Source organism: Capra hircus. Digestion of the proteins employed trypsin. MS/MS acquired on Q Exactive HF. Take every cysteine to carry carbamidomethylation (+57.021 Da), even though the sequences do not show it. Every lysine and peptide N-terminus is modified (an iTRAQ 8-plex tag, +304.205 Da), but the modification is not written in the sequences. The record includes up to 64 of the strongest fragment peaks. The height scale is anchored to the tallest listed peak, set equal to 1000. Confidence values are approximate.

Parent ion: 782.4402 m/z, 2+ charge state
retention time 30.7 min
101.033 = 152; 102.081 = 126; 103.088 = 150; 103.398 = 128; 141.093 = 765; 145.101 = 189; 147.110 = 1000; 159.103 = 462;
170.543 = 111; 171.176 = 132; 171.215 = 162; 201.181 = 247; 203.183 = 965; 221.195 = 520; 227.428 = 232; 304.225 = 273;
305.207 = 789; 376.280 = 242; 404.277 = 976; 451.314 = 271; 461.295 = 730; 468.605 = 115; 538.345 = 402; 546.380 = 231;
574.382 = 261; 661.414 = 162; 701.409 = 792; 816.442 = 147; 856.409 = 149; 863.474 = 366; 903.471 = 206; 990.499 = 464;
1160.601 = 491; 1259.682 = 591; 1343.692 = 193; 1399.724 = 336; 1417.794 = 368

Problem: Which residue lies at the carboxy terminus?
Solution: K (lysine).

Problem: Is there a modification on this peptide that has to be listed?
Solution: No reportable modification.

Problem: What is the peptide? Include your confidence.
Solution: VGISSDYSK
ID confidence: 99%

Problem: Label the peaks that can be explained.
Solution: 451.314 y1, 538.345 y2, 701.409 y3, 816.442 y4, 903.471 y5, 990.499 y6, 1160.601 y8, 404.277 b1, 461.295 b2, 574.382 b3, 661.414 b4, 863.474 b6, 376.280 a1, 546.380 a3

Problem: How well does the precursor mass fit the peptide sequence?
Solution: Error in ppm: -6.8 (calculated m/z 782.4455).